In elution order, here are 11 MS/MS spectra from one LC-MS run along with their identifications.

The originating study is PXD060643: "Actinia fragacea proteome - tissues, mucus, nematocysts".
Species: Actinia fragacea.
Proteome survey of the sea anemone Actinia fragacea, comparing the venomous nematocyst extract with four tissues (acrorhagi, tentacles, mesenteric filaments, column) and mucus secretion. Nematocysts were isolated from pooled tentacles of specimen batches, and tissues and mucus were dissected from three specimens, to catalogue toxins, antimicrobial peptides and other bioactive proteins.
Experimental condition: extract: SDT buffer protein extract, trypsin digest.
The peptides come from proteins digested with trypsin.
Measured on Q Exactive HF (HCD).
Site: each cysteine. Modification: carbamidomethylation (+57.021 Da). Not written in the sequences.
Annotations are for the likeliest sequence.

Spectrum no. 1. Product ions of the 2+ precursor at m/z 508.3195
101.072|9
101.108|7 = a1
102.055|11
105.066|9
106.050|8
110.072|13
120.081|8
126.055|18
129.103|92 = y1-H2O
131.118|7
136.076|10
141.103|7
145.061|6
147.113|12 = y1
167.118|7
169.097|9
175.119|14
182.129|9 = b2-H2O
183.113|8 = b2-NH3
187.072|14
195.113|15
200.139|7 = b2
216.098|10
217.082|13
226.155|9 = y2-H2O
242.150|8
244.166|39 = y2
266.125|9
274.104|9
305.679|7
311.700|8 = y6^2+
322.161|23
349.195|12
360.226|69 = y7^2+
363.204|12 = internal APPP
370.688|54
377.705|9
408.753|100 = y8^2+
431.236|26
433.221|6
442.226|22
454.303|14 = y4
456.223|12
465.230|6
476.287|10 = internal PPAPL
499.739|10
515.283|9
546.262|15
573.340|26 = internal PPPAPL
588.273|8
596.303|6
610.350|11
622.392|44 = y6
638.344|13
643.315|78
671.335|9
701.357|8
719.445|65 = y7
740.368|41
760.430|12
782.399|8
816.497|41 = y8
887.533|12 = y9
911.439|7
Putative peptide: KAPPPAPLPK
How sure: 0.99
Formula: C49H82N12O11 | Order not fixed by the main ion series: P5-A6, P7-L8

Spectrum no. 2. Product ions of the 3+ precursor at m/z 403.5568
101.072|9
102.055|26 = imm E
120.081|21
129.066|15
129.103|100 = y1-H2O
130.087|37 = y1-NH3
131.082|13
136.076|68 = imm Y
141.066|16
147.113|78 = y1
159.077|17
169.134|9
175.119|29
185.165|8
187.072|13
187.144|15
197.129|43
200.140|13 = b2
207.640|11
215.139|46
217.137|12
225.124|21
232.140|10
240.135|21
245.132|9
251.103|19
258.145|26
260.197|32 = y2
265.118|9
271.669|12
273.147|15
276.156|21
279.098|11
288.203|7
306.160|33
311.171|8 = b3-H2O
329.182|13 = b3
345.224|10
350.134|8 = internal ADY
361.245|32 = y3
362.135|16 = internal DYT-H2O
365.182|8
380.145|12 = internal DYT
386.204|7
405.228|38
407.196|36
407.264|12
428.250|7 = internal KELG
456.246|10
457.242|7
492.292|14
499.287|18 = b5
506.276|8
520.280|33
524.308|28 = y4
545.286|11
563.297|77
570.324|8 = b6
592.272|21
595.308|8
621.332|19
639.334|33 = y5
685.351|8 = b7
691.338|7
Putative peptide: AKELGADYTIK
How sure: 0.99
Formula: C54H89N13O18 | Order not fixed by the main ion series: A1-K2, L4-G5

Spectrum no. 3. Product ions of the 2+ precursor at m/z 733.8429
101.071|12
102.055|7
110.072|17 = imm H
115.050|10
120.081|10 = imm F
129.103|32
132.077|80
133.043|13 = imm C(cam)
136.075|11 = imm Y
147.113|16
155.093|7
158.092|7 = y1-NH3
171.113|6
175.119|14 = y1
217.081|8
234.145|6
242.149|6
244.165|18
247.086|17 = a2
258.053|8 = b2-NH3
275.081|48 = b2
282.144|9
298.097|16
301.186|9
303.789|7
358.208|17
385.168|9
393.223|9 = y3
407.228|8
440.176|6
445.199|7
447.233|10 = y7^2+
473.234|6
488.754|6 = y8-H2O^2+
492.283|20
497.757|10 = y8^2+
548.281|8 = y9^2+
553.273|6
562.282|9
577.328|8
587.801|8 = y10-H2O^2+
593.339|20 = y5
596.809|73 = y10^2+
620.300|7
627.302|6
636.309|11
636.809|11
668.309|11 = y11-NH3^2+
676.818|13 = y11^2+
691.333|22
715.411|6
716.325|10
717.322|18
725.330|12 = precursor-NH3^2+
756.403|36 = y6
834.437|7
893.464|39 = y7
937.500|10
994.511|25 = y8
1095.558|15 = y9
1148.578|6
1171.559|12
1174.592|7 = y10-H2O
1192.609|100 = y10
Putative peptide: NCPTTHYTVFAR
How sure: 0.90
Formula: C64H95N19O19S | Order not fixed by the main ion series: T8-V9, F10-A11

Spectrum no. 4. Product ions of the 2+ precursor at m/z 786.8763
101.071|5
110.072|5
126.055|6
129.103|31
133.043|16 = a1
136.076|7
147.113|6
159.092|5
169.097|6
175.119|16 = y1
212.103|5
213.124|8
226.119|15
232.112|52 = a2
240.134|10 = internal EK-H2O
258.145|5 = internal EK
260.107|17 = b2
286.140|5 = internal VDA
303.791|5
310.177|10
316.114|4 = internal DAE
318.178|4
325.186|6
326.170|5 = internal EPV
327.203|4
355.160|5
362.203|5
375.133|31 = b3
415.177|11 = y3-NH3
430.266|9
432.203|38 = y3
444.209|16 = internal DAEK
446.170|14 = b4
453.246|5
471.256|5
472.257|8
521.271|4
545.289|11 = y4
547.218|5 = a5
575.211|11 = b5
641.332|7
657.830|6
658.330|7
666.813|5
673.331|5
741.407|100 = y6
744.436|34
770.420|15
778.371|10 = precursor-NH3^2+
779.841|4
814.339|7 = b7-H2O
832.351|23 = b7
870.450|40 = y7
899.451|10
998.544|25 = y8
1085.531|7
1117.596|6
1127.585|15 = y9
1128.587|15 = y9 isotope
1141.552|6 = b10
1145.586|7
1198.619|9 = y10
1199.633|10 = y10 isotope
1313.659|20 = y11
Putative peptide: CVDAEKEPVLPCR
How sure: 0.90
Formula: C65H109N19O22S2 | Order not fixed by the main ion series: C1-V2, P8-V9, P11-C12

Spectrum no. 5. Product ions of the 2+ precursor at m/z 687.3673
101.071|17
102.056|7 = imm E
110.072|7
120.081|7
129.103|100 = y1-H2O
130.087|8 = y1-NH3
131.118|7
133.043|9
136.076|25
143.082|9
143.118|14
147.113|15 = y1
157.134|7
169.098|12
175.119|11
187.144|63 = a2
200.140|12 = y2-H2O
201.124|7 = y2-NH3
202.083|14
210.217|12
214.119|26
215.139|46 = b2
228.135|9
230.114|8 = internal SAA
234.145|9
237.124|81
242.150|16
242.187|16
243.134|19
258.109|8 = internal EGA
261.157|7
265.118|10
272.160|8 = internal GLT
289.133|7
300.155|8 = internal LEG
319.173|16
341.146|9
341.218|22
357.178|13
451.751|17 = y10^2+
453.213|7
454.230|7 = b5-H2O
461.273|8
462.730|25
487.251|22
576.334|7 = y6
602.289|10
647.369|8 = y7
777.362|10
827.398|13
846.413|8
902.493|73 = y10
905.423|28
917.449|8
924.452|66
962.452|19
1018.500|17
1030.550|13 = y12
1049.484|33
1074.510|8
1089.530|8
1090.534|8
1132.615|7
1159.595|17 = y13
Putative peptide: TLEGAPSAASGLTAK
How sure: 0.90
Formula: C58H100N16O22 | Order not fixed by the main ion series: T1-L2, G4-A5, P6-A8, S10-A14

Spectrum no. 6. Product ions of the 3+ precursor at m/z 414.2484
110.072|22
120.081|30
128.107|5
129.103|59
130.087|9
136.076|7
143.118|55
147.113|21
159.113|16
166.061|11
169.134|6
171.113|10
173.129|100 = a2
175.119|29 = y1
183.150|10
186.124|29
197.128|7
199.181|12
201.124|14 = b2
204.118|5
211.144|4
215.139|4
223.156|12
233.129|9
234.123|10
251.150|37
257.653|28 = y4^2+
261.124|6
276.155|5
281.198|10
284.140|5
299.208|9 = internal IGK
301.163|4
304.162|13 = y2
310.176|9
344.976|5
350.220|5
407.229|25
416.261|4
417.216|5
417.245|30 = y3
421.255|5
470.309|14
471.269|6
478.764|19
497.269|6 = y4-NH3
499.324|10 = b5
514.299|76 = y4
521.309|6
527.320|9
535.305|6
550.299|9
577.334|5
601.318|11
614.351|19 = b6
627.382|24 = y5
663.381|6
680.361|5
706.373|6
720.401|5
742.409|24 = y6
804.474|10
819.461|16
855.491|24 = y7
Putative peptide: SIGKLDLPLER
How sure: 0.99
Formula: C55H97N15O17 | Order not fixed by the main ion series: S1-I2, G3-K4

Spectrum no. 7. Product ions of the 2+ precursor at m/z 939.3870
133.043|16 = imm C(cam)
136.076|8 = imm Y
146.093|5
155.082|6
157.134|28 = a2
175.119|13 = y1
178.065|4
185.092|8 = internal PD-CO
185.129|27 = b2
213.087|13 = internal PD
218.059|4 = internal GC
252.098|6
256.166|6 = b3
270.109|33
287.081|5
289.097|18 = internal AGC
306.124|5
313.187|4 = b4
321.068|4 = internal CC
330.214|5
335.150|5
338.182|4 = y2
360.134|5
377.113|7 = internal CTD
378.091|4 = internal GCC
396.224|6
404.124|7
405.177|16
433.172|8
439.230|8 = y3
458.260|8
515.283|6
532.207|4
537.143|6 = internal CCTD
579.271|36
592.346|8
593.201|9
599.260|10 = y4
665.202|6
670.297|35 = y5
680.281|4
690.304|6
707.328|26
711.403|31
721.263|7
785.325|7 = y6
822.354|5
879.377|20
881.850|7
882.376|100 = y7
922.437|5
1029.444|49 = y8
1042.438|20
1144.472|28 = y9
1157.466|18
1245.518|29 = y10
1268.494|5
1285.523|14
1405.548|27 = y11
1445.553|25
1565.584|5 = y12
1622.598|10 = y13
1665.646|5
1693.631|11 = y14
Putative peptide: AIAGCCTDFPDACTYR
How sure: 0.99
Formula: C77H116N22O27S3 | Order not fixed by the main ion series: A1-I2

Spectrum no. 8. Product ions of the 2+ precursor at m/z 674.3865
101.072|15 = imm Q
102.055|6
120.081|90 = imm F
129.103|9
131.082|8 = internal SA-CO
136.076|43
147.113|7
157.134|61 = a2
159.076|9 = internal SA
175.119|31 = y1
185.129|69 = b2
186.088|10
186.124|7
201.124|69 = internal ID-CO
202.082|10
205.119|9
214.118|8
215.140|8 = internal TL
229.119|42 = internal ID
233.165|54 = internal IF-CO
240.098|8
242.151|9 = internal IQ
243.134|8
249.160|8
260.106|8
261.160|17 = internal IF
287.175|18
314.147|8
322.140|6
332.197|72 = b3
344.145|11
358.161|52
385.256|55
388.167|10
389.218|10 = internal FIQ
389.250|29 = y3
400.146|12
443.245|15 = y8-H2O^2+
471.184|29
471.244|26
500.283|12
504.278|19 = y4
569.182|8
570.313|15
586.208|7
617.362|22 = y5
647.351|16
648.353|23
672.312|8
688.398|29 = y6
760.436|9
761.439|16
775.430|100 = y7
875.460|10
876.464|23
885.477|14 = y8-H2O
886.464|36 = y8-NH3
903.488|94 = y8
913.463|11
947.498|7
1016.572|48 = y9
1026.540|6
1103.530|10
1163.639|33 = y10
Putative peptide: AIFIQSAIDTLR
How sure: 0.99
Formula: C61H102N16O18 | Order not fixed by the main ion series: A1-I2, T10-L11

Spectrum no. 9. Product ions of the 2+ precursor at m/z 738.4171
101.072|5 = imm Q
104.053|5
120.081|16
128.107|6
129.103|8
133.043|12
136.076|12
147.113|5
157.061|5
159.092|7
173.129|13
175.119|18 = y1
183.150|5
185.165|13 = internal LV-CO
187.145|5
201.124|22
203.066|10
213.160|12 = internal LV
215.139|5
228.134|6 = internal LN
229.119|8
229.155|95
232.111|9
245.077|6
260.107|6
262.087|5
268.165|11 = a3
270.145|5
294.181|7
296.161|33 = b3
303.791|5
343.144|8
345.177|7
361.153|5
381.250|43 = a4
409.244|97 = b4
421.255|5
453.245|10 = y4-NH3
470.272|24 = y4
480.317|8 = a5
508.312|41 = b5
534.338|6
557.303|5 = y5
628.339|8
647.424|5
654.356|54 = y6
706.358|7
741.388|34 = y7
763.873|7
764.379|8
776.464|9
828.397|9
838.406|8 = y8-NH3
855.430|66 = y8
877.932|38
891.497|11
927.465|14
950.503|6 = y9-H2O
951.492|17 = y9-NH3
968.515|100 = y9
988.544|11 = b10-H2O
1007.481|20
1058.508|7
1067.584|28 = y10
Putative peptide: [-17.0265]-QAILVLNSPSPPTR
How sure: 0.99
Formula: C66H110N18O20 | Order not fixed by the main ion series: Q1-I3, P11-T13

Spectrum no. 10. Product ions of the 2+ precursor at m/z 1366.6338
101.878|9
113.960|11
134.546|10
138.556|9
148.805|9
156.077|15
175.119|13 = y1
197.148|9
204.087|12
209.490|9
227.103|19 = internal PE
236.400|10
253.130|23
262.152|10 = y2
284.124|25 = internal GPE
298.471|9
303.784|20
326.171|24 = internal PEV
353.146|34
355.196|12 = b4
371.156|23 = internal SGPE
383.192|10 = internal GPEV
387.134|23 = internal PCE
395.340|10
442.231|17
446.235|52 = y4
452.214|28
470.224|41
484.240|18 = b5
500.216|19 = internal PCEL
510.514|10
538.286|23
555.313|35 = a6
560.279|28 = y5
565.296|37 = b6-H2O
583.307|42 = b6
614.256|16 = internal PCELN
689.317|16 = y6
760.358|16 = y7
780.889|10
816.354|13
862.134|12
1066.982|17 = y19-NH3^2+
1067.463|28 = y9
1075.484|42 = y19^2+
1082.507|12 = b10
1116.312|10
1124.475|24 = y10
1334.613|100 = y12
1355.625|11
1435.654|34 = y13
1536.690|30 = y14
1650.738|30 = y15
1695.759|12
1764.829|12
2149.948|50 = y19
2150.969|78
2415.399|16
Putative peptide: LSGPEVPCELNTTPLGCFAENPSSR
How sure: 0.99
Formula: C115H182N32O41S2 | Order not fixed by the main ion series: L1-P4, P7-L10, P14-L15, C17-F18, P22-S23

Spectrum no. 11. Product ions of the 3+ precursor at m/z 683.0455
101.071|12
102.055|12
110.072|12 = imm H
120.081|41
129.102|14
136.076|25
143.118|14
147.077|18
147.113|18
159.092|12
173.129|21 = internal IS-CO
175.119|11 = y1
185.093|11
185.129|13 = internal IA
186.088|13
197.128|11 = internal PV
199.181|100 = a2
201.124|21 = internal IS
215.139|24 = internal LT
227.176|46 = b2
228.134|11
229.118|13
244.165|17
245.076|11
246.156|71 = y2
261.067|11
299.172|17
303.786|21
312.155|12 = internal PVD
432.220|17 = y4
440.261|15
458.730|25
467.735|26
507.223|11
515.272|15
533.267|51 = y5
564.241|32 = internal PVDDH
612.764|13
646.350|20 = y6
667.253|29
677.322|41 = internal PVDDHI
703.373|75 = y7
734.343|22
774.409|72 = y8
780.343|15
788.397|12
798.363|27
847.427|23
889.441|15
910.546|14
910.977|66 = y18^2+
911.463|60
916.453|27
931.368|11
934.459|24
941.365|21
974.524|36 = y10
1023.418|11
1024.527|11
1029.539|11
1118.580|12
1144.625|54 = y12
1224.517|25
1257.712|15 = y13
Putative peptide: ILPVDDHIGISIAGLTADAR
How sure: 0.99
Formula: C90H151N25O29 | Order not fixed by the main ion series: P3-H7, G9-I10, S11-I12, A17-D18